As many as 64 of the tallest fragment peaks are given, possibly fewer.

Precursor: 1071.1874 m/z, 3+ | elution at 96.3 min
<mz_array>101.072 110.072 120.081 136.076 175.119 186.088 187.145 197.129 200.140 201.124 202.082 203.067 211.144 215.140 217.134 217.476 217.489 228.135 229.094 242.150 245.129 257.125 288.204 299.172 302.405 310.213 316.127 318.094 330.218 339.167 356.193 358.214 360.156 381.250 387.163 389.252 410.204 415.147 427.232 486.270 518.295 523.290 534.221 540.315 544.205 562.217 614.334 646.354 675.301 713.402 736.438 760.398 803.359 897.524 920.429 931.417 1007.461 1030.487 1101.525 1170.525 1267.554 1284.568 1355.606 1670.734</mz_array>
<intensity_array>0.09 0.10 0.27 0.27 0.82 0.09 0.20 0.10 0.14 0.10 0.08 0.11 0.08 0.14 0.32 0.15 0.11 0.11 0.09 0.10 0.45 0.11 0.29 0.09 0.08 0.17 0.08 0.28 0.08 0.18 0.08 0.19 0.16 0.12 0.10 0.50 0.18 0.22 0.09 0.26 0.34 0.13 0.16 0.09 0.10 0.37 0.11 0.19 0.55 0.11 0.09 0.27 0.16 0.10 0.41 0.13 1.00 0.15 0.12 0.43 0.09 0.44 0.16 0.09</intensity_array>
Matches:
1. SDDPFIQQVALLTLSNNANYSC[+57.0215]NQETIR	99%
Mods: carbamidomethylation on C22
Chemical formula: C136H215N39O49S
Calculated mass: 3210.5252 Da
Precursor mass error: +4.7 ppm
Explained intensity: 86%
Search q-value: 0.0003
Protein: Armadillo repeat-containing X-linked protein 2 (ARMCX2, Q7L311)
Position in protein: 398-425
Protein's organism: Homo sapiens
Precursor neutral mass: 3210.540 Da
Fragment ions: 101.072 -> Q immonium | 120.081 -> F immonium | 136.076 -> Y immonium | 175.119 -> y1+ | 186.088 -> int. NA | 187.145 -> int. LT-CO | 197.129 -> int. LT-H2O | 200.140 -> int. QV-CO | 201.124 -> int. LS | 202.082 -> int. SN | 203.067 -> b2+ | 215.140 -> int. LT | 217.134 -> int. PF-CO | 228.135 -> int. QV | 229.094 -> int. NN | 242.150 -> int. IQ | 245.129 -> int. PF | 257.125 -> int. QQ | 288.204 -> y2+ | 299.172 -> int. QVA | 316.127 -> int. SNN | 318.094 -> b3+ | 356.193 -> int. QQV | 358.214 -> int. PFI | 360.156 -> int. DPF | 387.163 -> int. SNNA | 389.252 -> y3+ | 415.147 -> b4+ | 427.232 -> int. QQVA | 486.270 -> int. PFIQ | 518.295 -> y4+ | 534.221 -> a5+ | 544.205 -> b5-H2O+ | 562.217 -> b5+ | 614.334 -> int. PFIQQ | 646.354 -> y5+ | 675.301 -> b6+ | 713.402 -> int. PFIQQV | 760.398 -> y6+ | 803.359 -> b7+ | 920.429 -> y7+ | 931.417 -> b8+ | 1007.461 -> y8+ | 1030.487 -> b9+ | 1101.525 -> b10+ | 1170.525 -> y9+ | 1284.568 -> y10+ | 1355.606 -> y11+ | 1670.734 -> y14+

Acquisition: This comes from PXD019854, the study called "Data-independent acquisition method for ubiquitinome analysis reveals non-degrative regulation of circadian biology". Species sampled: Homo sapiens. Recorded for this sample: strain: U2OS; material: cells; treatment: MG132 (proteasome inhibitor); dose: 10 µM; time: 4 h; medium: DMEM with 10% fetal bovine serum; extract: diGly (K-ε-GG) antibody enrichment; fraction: pool P2. Digestion of the proteins employed trypsin. Mass spectrometer: Q Exactive. Fragmentation method: HCD.